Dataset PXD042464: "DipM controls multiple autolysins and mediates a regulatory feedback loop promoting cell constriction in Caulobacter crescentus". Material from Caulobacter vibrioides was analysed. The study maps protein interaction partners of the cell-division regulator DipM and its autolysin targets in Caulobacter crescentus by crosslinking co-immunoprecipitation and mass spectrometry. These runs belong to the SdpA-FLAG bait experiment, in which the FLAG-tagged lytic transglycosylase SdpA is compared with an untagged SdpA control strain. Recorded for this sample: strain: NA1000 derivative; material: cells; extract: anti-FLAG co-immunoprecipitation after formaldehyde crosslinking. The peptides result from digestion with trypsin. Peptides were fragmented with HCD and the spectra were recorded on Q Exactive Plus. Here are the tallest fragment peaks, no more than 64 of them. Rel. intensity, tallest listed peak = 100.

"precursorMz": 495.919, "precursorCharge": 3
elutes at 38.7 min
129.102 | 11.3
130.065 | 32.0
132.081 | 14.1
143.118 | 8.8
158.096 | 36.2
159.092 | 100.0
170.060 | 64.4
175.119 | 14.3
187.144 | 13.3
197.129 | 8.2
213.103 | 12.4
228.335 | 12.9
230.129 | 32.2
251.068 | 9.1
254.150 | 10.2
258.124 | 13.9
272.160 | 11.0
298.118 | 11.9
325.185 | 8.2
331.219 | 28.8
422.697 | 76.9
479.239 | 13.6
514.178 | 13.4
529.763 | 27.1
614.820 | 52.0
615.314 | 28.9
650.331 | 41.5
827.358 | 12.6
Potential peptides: {"WAGLTLPGDEDRR": "99%"}
Modifications: none
Formula: C64H100N20O21
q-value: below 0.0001
Species: Caulobacter vibrioides
What each peak is:
* 159.092 = imm(W)
* 422.697 = y7^2+
* 614.820 = y11^2+
* 650.331 = y12^2+
* 230.129 = a2
* 331.219 = y2
* 529.763 = y9^2+
* 175.119 = y1
* 258.124 = b2
* 479.239 = y8^2+
* 514.178 = int PGDED
* 827.358 = y7-17
* 272.160 = int GLT
* 254.150 = int GLT-18